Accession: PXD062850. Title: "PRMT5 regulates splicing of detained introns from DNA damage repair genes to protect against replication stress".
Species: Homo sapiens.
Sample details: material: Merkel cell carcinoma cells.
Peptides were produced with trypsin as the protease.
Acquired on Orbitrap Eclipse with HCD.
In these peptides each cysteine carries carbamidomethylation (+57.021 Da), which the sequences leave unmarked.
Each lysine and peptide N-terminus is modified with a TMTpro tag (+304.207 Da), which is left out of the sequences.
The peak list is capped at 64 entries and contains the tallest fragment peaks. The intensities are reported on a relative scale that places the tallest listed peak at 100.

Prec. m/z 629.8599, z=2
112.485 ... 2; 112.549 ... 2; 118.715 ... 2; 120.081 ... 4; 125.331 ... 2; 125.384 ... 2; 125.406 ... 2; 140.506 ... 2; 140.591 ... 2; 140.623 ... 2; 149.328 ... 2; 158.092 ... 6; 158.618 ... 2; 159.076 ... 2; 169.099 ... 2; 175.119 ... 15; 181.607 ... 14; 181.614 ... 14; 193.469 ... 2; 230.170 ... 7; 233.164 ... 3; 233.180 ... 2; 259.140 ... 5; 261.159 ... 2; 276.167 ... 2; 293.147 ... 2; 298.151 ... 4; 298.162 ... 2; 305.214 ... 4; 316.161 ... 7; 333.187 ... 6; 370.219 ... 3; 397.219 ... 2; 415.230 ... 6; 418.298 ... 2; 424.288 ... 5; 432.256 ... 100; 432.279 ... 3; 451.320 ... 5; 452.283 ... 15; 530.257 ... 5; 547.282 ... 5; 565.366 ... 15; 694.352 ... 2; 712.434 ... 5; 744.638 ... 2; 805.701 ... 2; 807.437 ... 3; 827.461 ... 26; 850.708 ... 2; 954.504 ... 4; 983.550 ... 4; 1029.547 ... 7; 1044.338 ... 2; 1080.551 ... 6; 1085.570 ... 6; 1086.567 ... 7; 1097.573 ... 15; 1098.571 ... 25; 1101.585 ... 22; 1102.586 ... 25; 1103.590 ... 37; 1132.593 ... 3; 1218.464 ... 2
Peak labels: y1+ +R at 175.119; y2+ +T at 276.167; y3+ +G at 333.187; y4+ +V at 432.256; y5+ +D at 547.282; y6+ +F at 694.352; y7+ +I at 807.437; b1+ +F at 452.283; b2+ +I at 565.366; b3+ +F at 712.434; b4+ +D at 827.461; b6+ +VG at 983.550; y1-NH3+ at 158.092; y2-NH3+ at 259.140; y3-NH3+ at 316.161; y4-NH3+ at 415.230; y5-NH3+ at 530.257; a1+ at 424.288; int(GT) at 159.076; int(IF-CO) at 233.164; int(IF) at 261.159; imm. F at 120.081; cleaved tag at 305.214
Proposed peptide: FIFDVGTR (99%)
Monoisotopic mass: 1257.7042 Da
Error: +0.8 ppm
Explained intensity: 49%
Cleavages seen: 7 of 7
Protein: Cyclin-K (CCNK, O75909)
Residues: 56-63
Neutral mass: 1257.705 Da
Order taken from the database: none